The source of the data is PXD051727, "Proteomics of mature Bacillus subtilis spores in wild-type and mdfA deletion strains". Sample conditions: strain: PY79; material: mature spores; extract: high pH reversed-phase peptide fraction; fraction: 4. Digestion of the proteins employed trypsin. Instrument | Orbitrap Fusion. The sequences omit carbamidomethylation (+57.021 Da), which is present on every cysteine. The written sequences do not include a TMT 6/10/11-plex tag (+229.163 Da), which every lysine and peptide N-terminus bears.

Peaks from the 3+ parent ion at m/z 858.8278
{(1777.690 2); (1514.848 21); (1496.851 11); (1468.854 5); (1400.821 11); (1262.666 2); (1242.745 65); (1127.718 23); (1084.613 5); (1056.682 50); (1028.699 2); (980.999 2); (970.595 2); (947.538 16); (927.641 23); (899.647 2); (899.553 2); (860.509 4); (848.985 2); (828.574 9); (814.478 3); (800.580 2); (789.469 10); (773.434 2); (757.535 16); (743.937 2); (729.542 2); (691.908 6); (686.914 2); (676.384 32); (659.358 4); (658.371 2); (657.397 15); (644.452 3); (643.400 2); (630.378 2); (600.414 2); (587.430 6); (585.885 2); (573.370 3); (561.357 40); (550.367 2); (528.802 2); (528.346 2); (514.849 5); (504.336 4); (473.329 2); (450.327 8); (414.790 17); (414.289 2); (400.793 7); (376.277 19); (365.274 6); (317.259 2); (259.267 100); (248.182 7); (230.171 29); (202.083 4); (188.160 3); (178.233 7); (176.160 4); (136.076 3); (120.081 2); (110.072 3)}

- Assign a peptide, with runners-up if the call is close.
  KGLAVEAN[+0.9840]ASNISALN[+0.9840]GQK
Reliability: confident
Other candidates: none

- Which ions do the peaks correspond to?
  - 376.277: y1
- 504.336: y2
- 561.357: y3
- 676.384: y4
- 789.469: y5
- 860.509: y6
- 947.538: y7
- 587.430: b1
- 644.452: b2
- 757.535: b3
- 828.574: b4
- 414.790: b4 2+
- 927.641: b5
- 1056.682: b6
- 1127.718: b7
- 1242.745: b8
- 657.397: b9 2+
- 1400.821: b10
- 814.478: b12 2+
- 658.371: y4-H2O
- 659.358: y4-NH3
- 691.908: b10-H2O 2+
- 1496.851: b11-H2O
- 848.985: b13-H2O 2+
- 729.542: a3
- 800.580: a4
- 899.647: a5
- 202.083: internal SN
- 230.171: tag ion

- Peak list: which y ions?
  y1, y2, y3, y4, y5, y6 and y7.

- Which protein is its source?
  Large ribosomal subunit protein bL9 (rplI, P37437), residues 33 to 51.

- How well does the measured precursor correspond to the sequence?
  From the calculated m/z, 858.8284, an error of -0.7 ppm follows.